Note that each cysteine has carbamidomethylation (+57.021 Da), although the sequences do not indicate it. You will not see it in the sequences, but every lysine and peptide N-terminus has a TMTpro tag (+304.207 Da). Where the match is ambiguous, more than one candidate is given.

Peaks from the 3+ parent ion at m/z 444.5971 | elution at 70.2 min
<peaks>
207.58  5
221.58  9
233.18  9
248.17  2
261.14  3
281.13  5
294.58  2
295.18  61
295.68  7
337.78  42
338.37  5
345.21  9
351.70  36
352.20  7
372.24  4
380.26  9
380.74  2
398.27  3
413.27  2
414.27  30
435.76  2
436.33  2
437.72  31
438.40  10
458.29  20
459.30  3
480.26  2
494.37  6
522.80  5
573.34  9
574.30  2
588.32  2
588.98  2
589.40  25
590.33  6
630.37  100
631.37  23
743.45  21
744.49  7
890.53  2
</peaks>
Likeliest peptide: HFIGDLGLR (almost certain, 99%)
Molecular formula: C55[13C]7H99N15[15N]2O15
Calculated monoisotopic mass: 1330.7682 Da
Matched intensity: 79%
Bond coverage: 7 of 8
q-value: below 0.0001
Organism: Streptomyces formicae
Precursor neutral mass: 1330.769 Da
Order not shown by the fragments: L8-R9
Assignments: 221.58 = b1²⁺; 295.18 = b2²⁺; 345.21 = y3; 351.70 = b3²⁺; 372.24 = y7²⁺; 380.26 = b4²⁺; 414.27 = a1; 437.72 = b5²⁺; 458.29 = y4; 459.30 = y4 M+1; 494.37 = b6²⁺; 522.80 = b7²⁺; 573.34 = y5; 574.30 = y5 M+1; 589.40 = b2; 590.33 = b2 M+1; 630.37 = y6; 631.37 = y6 M+1; 743.45 = y7; 744.49 = y7 M+1; 890.53 = y8

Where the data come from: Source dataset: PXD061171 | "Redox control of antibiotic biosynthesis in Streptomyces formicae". Sample source (organism): Streptomyces formicae. Sample conditions: material: whole-cell biomass; medium: SFM agar; time: 5 days growth. The proteins had been digested by trypsin. Tandem mass spectra were obtained on Orbitrap Eclipse by means of CID fragmentation. MS2 resolution: low (0.5 m/z tolerance).